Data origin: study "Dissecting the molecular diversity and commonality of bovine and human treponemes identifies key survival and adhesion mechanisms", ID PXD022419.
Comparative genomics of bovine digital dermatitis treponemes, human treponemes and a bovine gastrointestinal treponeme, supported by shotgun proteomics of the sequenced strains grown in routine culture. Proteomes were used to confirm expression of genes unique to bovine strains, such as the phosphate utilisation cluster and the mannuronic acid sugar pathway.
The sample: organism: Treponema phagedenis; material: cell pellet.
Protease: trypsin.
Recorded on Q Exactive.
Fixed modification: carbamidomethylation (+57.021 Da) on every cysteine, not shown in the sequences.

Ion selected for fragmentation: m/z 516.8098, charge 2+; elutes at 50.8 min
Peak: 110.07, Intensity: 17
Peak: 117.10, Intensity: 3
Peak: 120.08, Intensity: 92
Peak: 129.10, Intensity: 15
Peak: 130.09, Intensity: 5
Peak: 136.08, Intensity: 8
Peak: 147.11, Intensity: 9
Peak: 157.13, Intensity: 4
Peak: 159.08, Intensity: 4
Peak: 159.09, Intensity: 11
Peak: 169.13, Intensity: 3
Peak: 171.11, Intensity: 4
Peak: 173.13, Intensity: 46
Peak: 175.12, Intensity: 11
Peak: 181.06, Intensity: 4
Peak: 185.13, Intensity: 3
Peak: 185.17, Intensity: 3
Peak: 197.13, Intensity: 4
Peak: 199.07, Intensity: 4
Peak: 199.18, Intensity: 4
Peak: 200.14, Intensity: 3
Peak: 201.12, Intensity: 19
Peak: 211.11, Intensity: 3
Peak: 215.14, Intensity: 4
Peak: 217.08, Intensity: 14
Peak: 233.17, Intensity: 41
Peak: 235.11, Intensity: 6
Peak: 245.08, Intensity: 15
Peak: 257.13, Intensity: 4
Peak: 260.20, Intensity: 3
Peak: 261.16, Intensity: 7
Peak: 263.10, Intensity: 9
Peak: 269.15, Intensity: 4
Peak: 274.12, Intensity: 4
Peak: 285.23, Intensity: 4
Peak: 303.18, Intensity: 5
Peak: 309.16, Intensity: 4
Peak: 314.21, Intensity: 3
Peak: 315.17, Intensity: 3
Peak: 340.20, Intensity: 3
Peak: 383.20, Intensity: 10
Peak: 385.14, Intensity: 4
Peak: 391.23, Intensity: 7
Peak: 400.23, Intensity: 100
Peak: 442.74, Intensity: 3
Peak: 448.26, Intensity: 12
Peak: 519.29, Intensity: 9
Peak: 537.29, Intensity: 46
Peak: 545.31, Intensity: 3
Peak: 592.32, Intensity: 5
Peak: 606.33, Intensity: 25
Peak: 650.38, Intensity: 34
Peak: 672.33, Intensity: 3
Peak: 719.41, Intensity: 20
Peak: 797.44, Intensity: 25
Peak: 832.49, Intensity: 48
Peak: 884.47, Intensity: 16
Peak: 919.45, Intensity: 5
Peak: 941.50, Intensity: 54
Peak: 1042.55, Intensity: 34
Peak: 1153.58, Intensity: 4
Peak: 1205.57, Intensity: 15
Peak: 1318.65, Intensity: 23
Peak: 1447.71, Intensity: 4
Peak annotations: 120.08: F immonium, 129.10: y1-18, 130.09: y1-17, 147.11: y1, 173.13: a2, 201.12: b2, 314.21: b3, 391.23: y3, 448.26: y4, 519.29: y5, 606.33: y6, 719.41: y7, 832.49: y8
Putative peptide: TVLLSAGPFK
Match confidence: very strong, 99%
Modifications: none
Cleavages seen: 7 of 9
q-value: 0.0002
Source protein: Bifunctional oligoribonuclease/PAP phosphatase NrnA (FUT82_07670, A0A0B7H026)
Residues: 53-62
Observed mass: 1031.605 Da
Likely co-fragmented peptide: LFDETGSFLHPGAR (3+), giving 175.12: y1, 261.16: b2, 303.18: y3, 400.23: y4, 537.29: y5, 650.38: y6, 797.44: y7, 884.47: y8, 941.50: y9, 1042.55: y10